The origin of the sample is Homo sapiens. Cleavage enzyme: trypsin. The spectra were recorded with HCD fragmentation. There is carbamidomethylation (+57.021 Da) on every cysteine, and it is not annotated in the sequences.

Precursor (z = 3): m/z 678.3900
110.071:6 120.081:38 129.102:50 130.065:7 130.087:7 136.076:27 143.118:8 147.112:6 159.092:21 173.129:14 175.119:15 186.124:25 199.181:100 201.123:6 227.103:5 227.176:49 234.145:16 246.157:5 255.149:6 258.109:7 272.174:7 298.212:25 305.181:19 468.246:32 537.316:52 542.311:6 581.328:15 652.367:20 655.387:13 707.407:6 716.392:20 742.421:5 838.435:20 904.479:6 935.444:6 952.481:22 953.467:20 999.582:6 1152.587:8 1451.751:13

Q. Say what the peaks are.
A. 129.102 is y(1)-18, 130.087 is y(1)-17, 136.076 is Imm-Y, 147.112 is y(1), 159.092 is Imm-W, 173.129 is int. LS-28, 186.124 is int. GK, 199.181 is a(2), 201.123 is int. LS, 227.176 is b(2), 234.145 is y(2), 258.109 is int. GEA, 298.212 is b(3), 305.181 is y(3), 468.246 is y(4), 581.328 is y(5), 652.367 is y(6), 838.435 is y(8), 935.444 is y(9)-17, 952.481 is y(9), 1152.587 is y(11), 1451.751 is y(13)

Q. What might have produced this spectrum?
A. LLAVGKWLSINGEAIYASK (strong, 90%)

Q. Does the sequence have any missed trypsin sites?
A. The enzyme failed to cut after K6, giving a count of 1.

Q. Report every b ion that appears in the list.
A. b2 and b3.